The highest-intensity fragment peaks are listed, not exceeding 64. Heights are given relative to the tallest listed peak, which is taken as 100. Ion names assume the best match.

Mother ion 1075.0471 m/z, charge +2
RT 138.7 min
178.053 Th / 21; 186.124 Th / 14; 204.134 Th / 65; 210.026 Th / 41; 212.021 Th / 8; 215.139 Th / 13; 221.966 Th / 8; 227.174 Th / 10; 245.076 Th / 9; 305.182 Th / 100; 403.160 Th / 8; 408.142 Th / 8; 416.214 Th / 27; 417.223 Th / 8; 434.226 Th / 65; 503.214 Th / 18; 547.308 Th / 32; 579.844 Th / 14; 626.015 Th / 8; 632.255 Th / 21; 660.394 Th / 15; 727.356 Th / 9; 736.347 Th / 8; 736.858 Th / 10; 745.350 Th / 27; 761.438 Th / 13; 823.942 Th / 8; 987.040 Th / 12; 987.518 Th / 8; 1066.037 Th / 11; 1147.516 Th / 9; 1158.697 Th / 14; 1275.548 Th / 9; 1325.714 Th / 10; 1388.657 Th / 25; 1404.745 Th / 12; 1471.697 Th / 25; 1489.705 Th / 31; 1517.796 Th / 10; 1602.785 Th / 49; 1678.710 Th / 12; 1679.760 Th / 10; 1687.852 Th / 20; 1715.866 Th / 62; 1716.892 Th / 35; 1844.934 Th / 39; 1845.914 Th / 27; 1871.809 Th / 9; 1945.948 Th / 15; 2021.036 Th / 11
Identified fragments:
186.12 y(2)-H2O
204.13 y(2)
215.14 int. LT
227.17 int. LI
245.08 int. DE
305.18 y(3)
408.14 int. YDE
416.21 y(4)-H2O
434.23 y(4)
503.21 b(4)
547.31 y(5)
579.84 y(10)(2+)
632.26 b(5)
660.39 y(6)
736.35 b(12)-H2O(2+)
745.35 b(6)
761.44 y(7)
823.94 y(14)(2+)
1066.04 precursor-H2O(2+)
1147.52 b(9)
1158.70 y(10)
1275.55 b(10)
1388.66 b(11)
1404.75 y(12)
1471.70 b(12)-H2O
1489.71 b(12)
1602.79 b(13)
1715.87 b(14)
1844.93 b(15)
1945.95 b(16)
2021.04 y(17)-NH3
Rank 1: [Gln->pyro-Glu]-QLYDELMDRQLTLIETGK
Estimated probability: 99%
Close rivals: none found
Modified residues: cyclisation to pyroglutamate on the N-terminus
Chemical formula: C94H153N23O32S
Theoretical neutral mass: 2148.0773 Da
Precursor error: +1.1 ppm
Protein's organism: Leishmania tarentolae

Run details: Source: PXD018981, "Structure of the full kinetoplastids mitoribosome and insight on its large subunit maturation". Species listed for the study: Leishmania tarentolae and Trypanosoma cruzi cruzi. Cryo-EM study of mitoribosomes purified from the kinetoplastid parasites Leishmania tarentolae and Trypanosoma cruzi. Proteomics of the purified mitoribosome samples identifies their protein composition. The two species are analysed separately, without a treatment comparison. Digested with trypsin. Instrument: Q Exactive; fragmentation: HCD.